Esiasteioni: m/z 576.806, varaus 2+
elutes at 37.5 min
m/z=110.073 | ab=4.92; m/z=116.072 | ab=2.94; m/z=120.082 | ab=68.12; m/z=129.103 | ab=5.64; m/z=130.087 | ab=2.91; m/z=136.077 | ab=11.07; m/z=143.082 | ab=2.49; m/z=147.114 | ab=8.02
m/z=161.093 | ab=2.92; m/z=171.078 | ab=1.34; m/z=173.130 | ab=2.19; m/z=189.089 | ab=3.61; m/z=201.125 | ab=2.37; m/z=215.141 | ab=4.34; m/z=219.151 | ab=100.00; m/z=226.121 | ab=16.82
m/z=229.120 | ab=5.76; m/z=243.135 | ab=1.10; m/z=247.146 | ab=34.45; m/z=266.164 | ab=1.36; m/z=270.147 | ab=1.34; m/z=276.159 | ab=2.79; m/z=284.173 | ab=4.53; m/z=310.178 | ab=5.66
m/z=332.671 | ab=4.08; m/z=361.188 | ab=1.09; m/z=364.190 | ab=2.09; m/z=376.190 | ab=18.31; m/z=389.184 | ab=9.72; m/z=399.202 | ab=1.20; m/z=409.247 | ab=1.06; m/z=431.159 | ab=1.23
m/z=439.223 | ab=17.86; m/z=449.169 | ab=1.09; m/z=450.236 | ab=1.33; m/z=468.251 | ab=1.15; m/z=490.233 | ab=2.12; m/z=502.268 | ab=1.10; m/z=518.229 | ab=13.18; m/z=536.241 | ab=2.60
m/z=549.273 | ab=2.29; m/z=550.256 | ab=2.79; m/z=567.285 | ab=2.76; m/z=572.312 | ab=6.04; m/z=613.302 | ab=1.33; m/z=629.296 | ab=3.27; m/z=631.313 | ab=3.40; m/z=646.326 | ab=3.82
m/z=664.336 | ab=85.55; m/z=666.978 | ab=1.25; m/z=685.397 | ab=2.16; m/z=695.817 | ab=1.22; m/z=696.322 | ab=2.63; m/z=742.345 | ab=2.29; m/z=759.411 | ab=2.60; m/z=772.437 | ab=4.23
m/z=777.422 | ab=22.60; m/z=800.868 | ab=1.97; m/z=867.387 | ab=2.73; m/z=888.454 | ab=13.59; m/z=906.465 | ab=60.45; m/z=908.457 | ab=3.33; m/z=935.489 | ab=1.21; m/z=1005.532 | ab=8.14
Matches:
- FVELPQYEK, firm, 99%
Modifications: none; Formula: C55H81N11O16; Intensity explained: 86%; Bond coverage: 8 of 8; Protein match: Stromal interaction molecule 2 (STIM2, Q9P246); Position in protein: 148-156; Organism: Homo sapiens; Observed mass: 1151.597 Da
Annotated peaks:
m/z=110.073 | ab=4.92 | id=?; m/z=116.072 | ab=2.94 | id=?; m/z=120.082 | ab=68.12 | id=immonium F; m/z=129.103 | ab=5.64 | id=y_1-H2O+; m/z=130.087 | ab=2.91 | id=y_1-NH3+; m/z=136.077 | ab=11.07 | id=immonium Y; m/z=143.082 | ab=2.49 | id=?; m/z=147.114 | ab=8.02 | id=y_1+
m/z=161.093 | ab=2.92 | id=?; m/z=171.078 | ab=1.34 | id=?; m/z=173.130 | ab=2.19 | id=?; m/z=189.089 | ab=3.61 | id=?; m/z=201.125 | ab=2.37 | id=int(VE-CO); m/z=215.141 | ab=4.34 | id=int(EL-CO); m/z=219.151 | ab=100.00 | id=a_2+; m/z=226.121 | ab=16.82 | id=int(PQ)
m/z=229.120 | ab=5.76 | id=int(VE); m/z=243.135 | ab=1.10 | id=int(EL); m/z=247.146 | ab=34.45 | id=b_2+; m/z=266.164 | ab=1.36 | id=?; m/z=270.147 | ab=1.34 | id=?; m/z=276.159 | ab=2.79 | id=y_2+; m/z=284.173 | ab=4.53 | id=?; m/z=310.178 | ab=5.66 | id=?
m/z=332.671 | ab=4.08 | id=y_5++; m/z=361.188 | ab=1.09 | id=?; m/z=364.190 | ab=2.09 | id=?; m/z=376.190 | ab=18.31 | id=b_3+; m/z=389.184 | ab=9.72 | id=int(PQY); m/z=399.202 | ab=1.20 | id=?; m/z=409.247 | ab=1.06 | id=?; m/z=431.159 | ab=1.23 | id=?
m/z=439.223 | ab=17.86 | id=y_3+; m/z=449.169 | ab=1.09 | id=?; m/z=450.236 | ab=1.33 | id=?; m/z=468.251 | ab=1.15 | id=int(ELPQ); m/z=490.233 | ab=2.12 | id=?; m/z=502.268 | ab=1.10 | id=int(LPQY); m/z=518.229 | ab=13.18 | id=int(PQYE); m/z=536.241 | ab=2.60 | id=?
m/z=549.273 | ab=2.29 | id=y_4-H2O+; m/z=550.256 | ab=2.79 | id=y_4-NH3+; m/z=567.285 | ab=2.76 | id=y_4+; m/z=572.312 | ab=6.04 | id=?; m/z=613.302 | ab=1.33 | id=?; m/z=629.296 | ab=3.27 | id=?; m/z=631.313 | ab=3.40 | id=?; m/z=646.326 | ab=3.82 | id=y_5-H2O+
m/z=664.336 | ab=85.55 | id=y_5+; m/z=666.978 | ab=1.25 | id=?; m/z=685.397 | ab=2.16 | id=?; m/z=695.817 | ab=1.22 | id=?; m/z=696.322 | ab=2.63 | id=?; m/z=742.345 | ab=2.29 | id=?; m/z=759.411 | ab=2.60 | id=y_6-H2O+; m/z=772.437 | ab=4.23 | id=?
m/z=777.422 | ab=22.60 | id=y_6+; m/z=800.868 | ab=1.97 | id=?; m/z=867.387 | ab=2.73 | id=?; m/z=888.454 | ab=13.59 | id=y_7-H2O+; m/z=906.465 | ab=60.45 | id=y_7+; m/z=908.457 | ab=3.33 | id=?; m/z=935.489 | ab=1.21 | id=?; m/z=1005.532 | ab=8.14 | id=y_8+

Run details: Biological source: Homo sapiens. MS/MS fragmentation: HCD.